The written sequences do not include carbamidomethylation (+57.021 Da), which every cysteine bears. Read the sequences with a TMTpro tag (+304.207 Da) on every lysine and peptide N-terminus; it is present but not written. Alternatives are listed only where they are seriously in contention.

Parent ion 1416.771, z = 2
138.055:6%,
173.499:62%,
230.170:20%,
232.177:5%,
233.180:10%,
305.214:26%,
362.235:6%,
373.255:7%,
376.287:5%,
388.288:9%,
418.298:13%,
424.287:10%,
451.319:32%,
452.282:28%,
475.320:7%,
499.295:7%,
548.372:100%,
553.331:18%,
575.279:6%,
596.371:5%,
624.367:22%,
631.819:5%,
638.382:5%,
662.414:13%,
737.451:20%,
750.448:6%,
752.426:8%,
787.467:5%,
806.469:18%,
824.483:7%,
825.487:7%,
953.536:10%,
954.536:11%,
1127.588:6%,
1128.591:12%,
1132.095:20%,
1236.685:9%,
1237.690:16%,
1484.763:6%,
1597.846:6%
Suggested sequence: FTALSSESIENLPSVFGSNPK
Match confidence: 0.99
Formula: C115[13C]14H204N26[15N]4O40
Calculated monoisotopic mass: 2831.5202 Da
Intensity explained: 62%
Taxon: Rattus norvegicus
Observed mass: 2831.527 Da
Order not shown by the fragments: S6-S8, I9-L12, P13-V15, G17-S18
Fragment matches: 305.214 [cleaved tag], 424.287 [a1], 451.319 [y1], 452.282 [b1], 548.372 [y2], 553.331 [b2], 575.279 [internal PSVFGS], 596.371 [a3], 624.367 [b3], 662.414 [y3], 737.451 [b4], 806.469 [y5], 824.483 [b5], 825.487 [b5 M+1], 953.536 [y6], 954.536 [y6 M+1], 1127.588 [b8], 1132.095 [y19-NH3^2+], 1236.685 [y9]

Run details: The sample was prepared from Rattus norvegicus. Digestion protease: trypsin. Acquisition details: instrument Orbitrap Fusion, fragmentation HCD.